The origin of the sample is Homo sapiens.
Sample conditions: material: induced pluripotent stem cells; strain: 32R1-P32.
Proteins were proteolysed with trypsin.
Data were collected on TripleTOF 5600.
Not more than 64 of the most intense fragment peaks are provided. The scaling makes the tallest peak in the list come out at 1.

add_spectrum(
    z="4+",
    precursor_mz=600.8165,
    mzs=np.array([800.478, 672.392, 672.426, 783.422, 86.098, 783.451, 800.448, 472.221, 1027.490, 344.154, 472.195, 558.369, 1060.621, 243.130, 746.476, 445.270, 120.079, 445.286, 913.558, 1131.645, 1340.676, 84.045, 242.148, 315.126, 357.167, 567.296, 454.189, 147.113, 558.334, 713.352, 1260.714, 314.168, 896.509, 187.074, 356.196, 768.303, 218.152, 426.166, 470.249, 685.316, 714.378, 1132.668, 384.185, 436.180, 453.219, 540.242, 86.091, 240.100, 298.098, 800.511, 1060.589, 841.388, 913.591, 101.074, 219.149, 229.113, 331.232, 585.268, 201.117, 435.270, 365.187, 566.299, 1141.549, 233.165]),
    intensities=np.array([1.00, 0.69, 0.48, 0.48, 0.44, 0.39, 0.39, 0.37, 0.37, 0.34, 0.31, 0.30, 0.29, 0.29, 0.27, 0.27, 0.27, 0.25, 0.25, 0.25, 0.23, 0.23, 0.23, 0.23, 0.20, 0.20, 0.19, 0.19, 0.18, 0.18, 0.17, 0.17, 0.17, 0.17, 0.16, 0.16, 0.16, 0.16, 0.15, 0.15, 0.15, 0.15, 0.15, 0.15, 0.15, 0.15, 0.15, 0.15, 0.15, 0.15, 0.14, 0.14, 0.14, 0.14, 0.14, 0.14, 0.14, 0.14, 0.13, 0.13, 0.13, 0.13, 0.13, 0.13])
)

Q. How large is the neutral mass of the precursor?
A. 2399.237 Da. Working: subtract the proton mass 1.00728 from the m/z, then multiply by 4.

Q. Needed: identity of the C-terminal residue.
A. Lysine, K.

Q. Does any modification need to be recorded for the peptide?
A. No reportable modification.

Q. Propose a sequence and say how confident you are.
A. GAIDDLQQGELEAFIQNLNLAK (very high)

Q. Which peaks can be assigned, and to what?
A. y6+ (672.392), y7-NH3+ (783.422), L/I immonium (86.098), y7+ (800.448), b5+ (472.195), y5+ (558.369), y9+ (1060.621), y4+ (445.270), F immonium (120.079), y8+ (913.558), y10+ (1131.645), E-H2O immonium (84.045), b3+ (242.148), b5-H2O+ (454.189), y1+ (147.113), b7+ (713.352), y11+ (1260.714), int(LEA) (314.168), y8-NH3+ (896.509), y2+ (218.152), y3+ (331.232)

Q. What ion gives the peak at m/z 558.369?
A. The peak at m/z 558.369 belongs to y5+, i.e. the last 5 residues (LNLAK), charge 1+.